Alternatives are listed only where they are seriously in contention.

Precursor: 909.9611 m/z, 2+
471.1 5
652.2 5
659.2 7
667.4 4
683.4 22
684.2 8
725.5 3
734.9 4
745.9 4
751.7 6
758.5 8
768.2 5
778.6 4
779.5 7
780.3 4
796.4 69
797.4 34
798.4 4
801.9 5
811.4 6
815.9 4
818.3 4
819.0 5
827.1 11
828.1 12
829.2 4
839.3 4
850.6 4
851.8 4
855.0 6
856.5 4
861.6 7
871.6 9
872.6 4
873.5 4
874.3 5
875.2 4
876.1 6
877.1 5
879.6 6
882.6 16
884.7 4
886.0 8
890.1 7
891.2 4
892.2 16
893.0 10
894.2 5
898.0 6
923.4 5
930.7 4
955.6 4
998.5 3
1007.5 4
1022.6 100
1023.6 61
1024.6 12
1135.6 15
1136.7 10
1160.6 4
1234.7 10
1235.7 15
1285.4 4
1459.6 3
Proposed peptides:
#1 EDVSGEM[Oxidation]ALLVEGLGVGK (tentative, 60%)
Identified fragments:
471.1 5 ?
652.2 5 ?
659.2 7 y7
667.4 4 ?
683.4 22 ?
684.2 8 ?
725.5 3 ?
734.9 4 ?
745.9 4 ?
751.7 6 ?
758.5 8 y8
768.2 5 ?
778.6 4 ?
779.5 7 ?
780.3 4 ?
796.4 69 ?
797.4 34 ?
798.4 4 ?
801.9 5 ?
811.4 6 ?
815.9 4 ?
818.3 4 ?
819.0 5 ?
827.1 11 ?
828.1 12 ?
829.2 4 ?
839.3 4 ?
850.6 4 ?
851.8 4 ?
855.0 6 ?
856.5 4 ?
861.6 7 ?
871.6 9 y9
872.6 4 y9 iso1
873.5 4 ?
874.3 5 ?
875.2 4 ?
876.1 6 ?
877.1 5 ?
879.6 6 ?
882.6 16 ?
884.7 4 ?
886.0 8 ?
890.1 7 ?
891.2 4 ?
892.2 16 ?
893.0 10 ?
894.2 5 ?
898.0 6 ?
923.4 5 ?
930.7 4 ?
955.6 4 ?
998.5 3 ?
1007.5 4 ?
1022.6 100 ?
1023.6 61 ?
1024.6 12 ?
1135.6 15 ?
1136.7 10 ?
1160.6 4 b11
1234.7 10 ?
1235.7 15 ?
1285.4 4 ?
1459.6 3 b14

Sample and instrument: Protein digestion was performed with trypsin. The fragmentation method was CID. Low-resolution MS/MS; allow 0.5 m/z on fragment masses.